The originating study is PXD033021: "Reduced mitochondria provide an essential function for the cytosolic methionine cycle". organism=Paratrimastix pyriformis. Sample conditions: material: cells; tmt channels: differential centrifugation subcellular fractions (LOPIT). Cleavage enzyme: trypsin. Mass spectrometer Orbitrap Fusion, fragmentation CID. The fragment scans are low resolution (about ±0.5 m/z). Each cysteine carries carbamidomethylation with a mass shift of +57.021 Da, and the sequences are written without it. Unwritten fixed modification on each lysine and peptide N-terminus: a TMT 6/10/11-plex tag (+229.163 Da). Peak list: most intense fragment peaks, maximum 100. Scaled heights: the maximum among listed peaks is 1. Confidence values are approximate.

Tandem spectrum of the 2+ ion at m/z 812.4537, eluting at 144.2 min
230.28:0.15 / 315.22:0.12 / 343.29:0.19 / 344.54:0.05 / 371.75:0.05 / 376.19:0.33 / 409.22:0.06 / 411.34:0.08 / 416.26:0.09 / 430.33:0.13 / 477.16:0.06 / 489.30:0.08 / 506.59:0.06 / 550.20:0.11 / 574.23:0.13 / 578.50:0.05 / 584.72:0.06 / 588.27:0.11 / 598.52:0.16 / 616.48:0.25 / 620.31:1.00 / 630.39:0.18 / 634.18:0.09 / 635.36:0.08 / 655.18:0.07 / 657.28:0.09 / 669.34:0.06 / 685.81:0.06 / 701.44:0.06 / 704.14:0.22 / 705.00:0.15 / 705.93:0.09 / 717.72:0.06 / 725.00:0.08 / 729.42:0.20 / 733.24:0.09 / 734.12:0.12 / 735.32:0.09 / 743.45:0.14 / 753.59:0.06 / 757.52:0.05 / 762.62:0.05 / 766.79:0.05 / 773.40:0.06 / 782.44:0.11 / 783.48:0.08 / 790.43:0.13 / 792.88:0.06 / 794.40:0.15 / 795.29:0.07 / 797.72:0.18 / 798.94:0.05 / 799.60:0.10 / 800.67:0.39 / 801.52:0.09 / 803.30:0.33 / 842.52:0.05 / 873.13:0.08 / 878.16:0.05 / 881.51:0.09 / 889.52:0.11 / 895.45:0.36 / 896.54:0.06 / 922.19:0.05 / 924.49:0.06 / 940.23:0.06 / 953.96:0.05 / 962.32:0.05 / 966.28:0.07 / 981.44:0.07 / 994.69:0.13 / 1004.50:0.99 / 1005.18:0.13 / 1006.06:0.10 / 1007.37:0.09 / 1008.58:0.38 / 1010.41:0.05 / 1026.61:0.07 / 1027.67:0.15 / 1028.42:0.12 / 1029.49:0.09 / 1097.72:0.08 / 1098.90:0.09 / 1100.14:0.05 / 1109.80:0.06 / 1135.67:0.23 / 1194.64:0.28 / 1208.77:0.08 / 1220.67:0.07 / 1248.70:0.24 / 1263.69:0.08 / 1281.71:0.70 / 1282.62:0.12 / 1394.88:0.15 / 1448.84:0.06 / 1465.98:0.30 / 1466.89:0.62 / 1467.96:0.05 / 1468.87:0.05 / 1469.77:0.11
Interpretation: ISWLCDMIK (99%)
Mods: only the fixed ones
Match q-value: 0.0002
Source protein: Hydrogenase maturase HydE (PAPYR_4383, M4QSW6)
Taxon: Paratrimastix pyriformis
Assigned peaks:
a1	315.22
b1	343.29
y1	376.19
b2	430.33
y2	489.30
b3	616.48
y3	620.31
a4	701.44
b4	729.42
p-H2O^2	803.30
b5	889.52
y5	895.45
y5 isotope	896.54
b6	1004.50
y6	1008.58
b7	1135.67
y7	1194.64
a8	1220.67
b8	1248.70
y8-H2O	1263.69
y8	1281.71
y8 isotope	1282.62